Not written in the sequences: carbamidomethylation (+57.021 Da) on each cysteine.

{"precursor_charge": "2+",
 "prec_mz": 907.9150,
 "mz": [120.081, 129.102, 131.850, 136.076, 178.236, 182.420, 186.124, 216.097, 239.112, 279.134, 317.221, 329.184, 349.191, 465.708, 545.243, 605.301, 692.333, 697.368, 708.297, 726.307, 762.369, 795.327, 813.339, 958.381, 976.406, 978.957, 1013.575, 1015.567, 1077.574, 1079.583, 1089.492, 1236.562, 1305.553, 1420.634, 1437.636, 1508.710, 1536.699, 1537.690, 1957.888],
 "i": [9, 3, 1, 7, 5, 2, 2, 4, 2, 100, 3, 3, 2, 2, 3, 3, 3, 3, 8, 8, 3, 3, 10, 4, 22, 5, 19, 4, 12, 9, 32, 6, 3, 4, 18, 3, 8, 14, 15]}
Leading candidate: THN[Deamidated]GESVSYLFSNVPY
Chance of being right: 90%
Also possible: none
Intensity explained: 71%; Precursor neutral mass: 1813.815 Da
Matched peaks: 120.081: imm(F), 136.076: imm(Y), 239.112: b2, 279.134: y2, 545.243: b10²⁺, 708.297: b7-H2O, 726.307: b7, 795.327: b8-H2O, 813.339: b8, 958.381: b9-H2O, 976.406: b9, 1089.492: b10, 1236.562: b11, 1305.553: b12-H2O, 1437.636: b13, 1508.710: a14, 1536.699: b14, 1537.690: b14+i

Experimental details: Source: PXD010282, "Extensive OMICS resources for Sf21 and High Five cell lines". The study covers Spodoptera frugiperda and Trichoplusia ni. Conditions of this sample: strain: High Five; material: cells; extract: tryptic peptides, high pH reversed-phase prefractionated; method: MaxQuant Andromeda peak list, HCD FTMS. Digested with trypsin. Note that fragments of known charge are reported as if singly charged.